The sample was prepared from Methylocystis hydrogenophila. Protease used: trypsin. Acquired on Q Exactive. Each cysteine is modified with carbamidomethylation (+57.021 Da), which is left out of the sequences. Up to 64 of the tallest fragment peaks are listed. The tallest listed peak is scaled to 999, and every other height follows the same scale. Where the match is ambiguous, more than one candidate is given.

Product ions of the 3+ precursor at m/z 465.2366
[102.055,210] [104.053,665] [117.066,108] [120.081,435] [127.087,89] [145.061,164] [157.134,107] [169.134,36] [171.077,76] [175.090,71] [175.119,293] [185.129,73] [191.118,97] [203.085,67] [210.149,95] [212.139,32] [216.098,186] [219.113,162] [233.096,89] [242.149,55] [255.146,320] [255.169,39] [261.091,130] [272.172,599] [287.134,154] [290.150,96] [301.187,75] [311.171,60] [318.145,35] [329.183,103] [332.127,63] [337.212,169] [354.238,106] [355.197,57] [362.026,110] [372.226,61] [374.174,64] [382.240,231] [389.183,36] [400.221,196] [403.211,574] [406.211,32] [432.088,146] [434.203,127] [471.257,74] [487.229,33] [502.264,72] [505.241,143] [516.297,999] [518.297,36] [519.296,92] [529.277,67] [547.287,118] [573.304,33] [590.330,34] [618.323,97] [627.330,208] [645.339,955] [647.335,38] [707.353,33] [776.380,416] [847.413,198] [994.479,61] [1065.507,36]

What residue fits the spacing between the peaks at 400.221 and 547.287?
The residue matching the gap of 147.066 is phenylalanine (F), residue mass 147.068.

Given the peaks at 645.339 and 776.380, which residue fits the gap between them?
The spacing of 131.041 matches methionine (M), whose residue mass is 131.040.

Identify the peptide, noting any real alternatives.
SGAIAFAMELMPR, firm

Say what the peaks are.
immonium E (102.055), immonium M (104.053), a2 (117.066), immonium F (120.081), b2 (145.061), internal-AI-CO (157.134), internal-AM-CO (175.090), y1 (175.119), internal-AI (185.129), internal-AF-CO (191.118), internal-AM (203.085), b3 (216.098), internal-AF (219.113), internal-ME-CO (233.096), internal-GAI (242.149), y2-NH3 (255.146), internal-ME (261.091), y2 (272.172), internal-AFA (290.150), a4 (301.187), b4-H2O (311.171), b4 (329.183), internal-AME (332.127), a5 (372.226), internal-MEL (374.174), b5 (400.221), y3 (403.211), y4 (516.297), a6 (519.296), b6-H2O (529.277), b6 (547.287), a7 (590.330), b7 (618.323), y5-H2O (627.330), y5 (645.339), y6 (776.380), y7 (847.413), y8 (994.479)

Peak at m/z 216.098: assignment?
m/z 216.098: b3, the first 3 residues (SGA), charge 1+.

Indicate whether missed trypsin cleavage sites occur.
None.

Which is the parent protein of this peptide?
proton-translocating NAD(P)(+) transhydrogenase (F7D13_11055, A0ABX6EIP5, Methylocystis rosea), residues 110 to 122; number of other genes with the same peptide: 1.

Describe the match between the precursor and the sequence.
m/z (calc) = 465.2371; error = -1.0 ppm.